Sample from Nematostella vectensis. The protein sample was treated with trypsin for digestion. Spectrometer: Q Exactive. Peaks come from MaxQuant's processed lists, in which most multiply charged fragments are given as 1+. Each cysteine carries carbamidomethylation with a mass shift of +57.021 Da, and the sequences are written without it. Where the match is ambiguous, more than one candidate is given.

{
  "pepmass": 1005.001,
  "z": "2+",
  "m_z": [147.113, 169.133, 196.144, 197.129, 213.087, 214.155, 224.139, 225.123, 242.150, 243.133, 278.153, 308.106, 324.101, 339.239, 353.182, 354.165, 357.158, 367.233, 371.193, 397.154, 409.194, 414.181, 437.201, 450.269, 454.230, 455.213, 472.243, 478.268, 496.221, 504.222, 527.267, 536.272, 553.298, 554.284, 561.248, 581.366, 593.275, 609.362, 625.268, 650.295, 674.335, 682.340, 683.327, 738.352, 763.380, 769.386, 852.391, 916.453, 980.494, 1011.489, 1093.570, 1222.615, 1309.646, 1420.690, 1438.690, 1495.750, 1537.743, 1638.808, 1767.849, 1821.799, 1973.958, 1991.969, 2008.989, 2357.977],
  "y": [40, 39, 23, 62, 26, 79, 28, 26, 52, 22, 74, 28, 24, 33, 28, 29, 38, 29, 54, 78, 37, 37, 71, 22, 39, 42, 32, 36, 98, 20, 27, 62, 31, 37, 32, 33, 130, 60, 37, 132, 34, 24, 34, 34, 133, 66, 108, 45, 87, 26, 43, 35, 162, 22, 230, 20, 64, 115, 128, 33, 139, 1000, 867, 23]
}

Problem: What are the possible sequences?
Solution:
- QLETVESELKNLESMMK, very strong, 99%

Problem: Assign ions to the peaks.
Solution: {"p": 2008.989, "y12": 1438.690, "y11": 1309.646, "y15": 1767.849, "y14": 1638.808, "y7": 852.391, "y4": 496.221, "y8": 980.494, "a2": 214.155, "y2": 278.153, "y13^2": 769.386, "b3": 371.193, "b2": 242.150, "y9": 1093.570, "b4-NH3": 455.213, "y1": 147.113, "b4-H2O": 454.230, "y5": 625.268, "y3": 409.194, "b5-NH3": 554.284, "y10": 1222.615, "y6": 738.352, "b6-NH3": 683.327, "b4": 472.243, "b5-H2O": 553.298, "b3-NH3": 354.165, "b2-H2O": 224.139, "b3-H2O": 353.182, "b2-NH3": 225.123, "b6-H2O": 682.340, "y12-H2O": 1420.690, "b13-H2O": 1495.750}